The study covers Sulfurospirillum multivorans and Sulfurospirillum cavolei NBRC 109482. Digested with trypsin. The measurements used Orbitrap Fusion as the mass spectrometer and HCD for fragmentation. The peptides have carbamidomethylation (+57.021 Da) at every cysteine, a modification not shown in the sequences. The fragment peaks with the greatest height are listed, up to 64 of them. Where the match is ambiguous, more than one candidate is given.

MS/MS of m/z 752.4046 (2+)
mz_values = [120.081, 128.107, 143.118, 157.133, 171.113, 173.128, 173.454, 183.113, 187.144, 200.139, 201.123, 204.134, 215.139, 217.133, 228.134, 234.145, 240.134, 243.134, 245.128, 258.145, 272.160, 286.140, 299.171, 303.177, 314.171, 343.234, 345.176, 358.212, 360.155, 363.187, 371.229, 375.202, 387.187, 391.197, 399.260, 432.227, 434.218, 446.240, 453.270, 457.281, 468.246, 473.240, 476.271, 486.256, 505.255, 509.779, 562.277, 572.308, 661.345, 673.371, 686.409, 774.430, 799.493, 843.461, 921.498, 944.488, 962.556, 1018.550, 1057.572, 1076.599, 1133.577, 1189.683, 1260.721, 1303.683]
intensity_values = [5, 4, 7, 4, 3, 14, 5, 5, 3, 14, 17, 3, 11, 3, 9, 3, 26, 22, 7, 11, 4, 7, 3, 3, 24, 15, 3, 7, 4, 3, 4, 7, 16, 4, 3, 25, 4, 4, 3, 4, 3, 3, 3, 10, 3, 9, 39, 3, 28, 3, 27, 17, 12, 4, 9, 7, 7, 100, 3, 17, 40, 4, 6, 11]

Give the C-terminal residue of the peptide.
Arginine, written R.

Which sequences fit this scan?
VTGIDPFLVGAMAGR (prob. 99%)

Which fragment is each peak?
m/z 120.08: immonium F
m/z 143.12: int GI-CO
m/z 171.11: int GI
m/z 173.13: a2
m/z 183.11: b2-H2O
m/z 201.12: b2
m/z 217.13: int PF-CO
m/z 228.13: int VGA
m/z 240.13: b3-H2O
m/z 245.13: int PF
m/z 258.15: b3
m/z 272.16: int TGI
m/z 286.14: int GID
m/z 303.18: y3
m/z 343.23: a4
m/z 358.21: int PFL
m/z 360.16: int DPF
m/z 371.23: b4
m/z 387.19: int TGID
m/z 434.22: y4
m/z 457.28: int PFLV
m/z 468.25: b5-H2O
m/z 473.24: int IDPF
m/z 486.26: b5
m/z 505.26: y5
m/z 509.78: y10++
m/z 562.28: y6
m/z 661.35: y7
m/z 774.43: y8
m/z 843.46: b8
m/z 921.50: y9
m/z 1018.55: y10
m/z 1133.58: y11
m/z 1303.68: y13
Likely co-fragmented peptide: IEAINYLPLIESK/2 at m/z 751.93, with y2 234.15, b2 243.13, b3 314.17, y3 363.19, y4 476.27, y6 686.41, y7 799.49, y8 962.56, y9 1076.60, y10 1189.68, y11 1260.72